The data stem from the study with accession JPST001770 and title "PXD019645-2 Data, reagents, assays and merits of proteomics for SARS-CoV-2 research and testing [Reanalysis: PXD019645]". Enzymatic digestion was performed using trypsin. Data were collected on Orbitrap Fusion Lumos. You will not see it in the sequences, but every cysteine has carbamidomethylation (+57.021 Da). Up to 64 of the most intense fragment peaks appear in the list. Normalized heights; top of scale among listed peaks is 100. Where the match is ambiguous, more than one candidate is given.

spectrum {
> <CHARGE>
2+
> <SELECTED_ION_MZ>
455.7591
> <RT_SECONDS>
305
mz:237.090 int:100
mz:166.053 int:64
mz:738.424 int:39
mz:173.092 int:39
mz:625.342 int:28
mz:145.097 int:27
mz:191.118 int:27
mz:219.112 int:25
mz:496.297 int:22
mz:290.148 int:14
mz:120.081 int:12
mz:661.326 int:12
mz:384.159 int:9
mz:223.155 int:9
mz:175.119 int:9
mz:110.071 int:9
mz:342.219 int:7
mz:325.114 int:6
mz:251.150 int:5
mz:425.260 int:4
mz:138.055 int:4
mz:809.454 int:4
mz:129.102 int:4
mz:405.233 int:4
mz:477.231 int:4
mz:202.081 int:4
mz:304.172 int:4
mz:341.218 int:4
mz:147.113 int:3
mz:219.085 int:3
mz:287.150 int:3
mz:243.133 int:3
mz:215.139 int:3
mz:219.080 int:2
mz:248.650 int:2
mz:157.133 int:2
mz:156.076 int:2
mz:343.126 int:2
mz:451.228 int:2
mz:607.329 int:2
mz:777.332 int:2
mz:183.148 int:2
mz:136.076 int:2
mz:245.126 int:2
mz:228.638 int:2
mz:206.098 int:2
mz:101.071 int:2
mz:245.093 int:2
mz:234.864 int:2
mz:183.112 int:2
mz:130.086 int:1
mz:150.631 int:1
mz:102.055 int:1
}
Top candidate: TALEAHIR (0.99)
Molecular formula: C39H67N13O12
Monoisotopic mass: 909.5032 Da
Error: +0.5 ppm
Cleavages seen: 6 of 7
Measured neutral mass: 909.504 Da
Interpreted peaks: 102.055 -> imm(E), 110.071 -> imm(H), 145.097 -> a2, 173.092 -> b2, 175.119 -> y1, 248.650 -> y4++, 304.172 -> y5-H2O++, 405.233 -> y7++, 425.260 -> y3, 451.228 -> LEAH internal, 496.297 -> y4, 607.329 -> y5-H2O, 625.342 -> y5, 738.424 -> y6, 809.454 -> y7